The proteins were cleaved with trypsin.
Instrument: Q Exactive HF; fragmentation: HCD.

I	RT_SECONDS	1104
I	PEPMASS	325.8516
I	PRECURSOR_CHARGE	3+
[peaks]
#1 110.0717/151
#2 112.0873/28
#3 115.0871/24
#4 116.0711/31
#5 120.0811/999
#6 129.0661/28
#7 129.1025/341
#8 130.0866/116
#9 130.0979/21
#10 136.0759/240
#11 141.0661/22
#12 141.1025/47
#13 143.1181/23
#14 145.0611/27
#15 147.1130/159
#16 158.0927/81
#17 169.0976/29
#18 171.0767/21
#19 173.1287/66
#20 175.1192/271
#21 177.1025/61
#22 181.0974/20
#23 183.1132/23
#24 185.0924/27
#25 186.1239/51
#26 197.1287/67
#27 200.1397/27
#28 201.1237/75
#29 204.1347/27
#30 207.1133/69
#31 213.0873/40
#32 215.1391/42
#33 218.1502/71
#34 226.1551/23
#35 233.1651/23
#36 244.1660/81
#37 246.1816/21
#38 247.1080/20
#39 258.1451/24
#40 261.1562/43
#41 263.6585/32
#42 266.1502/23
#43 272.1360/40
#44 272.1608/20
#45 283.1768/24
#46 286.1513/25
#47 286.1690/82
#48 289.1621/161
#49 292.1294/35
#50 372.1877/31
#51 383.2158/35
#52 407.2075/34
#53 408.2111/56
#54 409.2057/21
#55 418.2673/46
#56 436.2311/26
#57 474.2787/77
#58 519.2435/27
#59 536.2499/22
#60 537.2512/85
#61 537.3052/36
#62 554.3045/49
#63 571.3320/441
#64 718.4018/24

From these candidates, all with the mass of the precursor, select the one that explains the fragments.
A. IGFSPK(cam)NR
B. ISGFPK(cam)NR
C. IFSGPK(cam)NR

Candidate B.

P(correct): 0.90
Assigned peaks:
112.0873 immonium R-NH3
120.0811 immonium F
145.0611 internal SG
158.0927 y1-NH3
173.1287 a2
175.1192 y1
183.1132 b2-H2O
201.1237 b2
258.1451 b3
272.1360 y2-NH3
283.1768 internal PK(cam)
286.1690 y4++
289.1621 y2
292.1294 internal SGF
474.2787 y3
554.3045 y4-NH3
571.3320 y4
718.4018 y5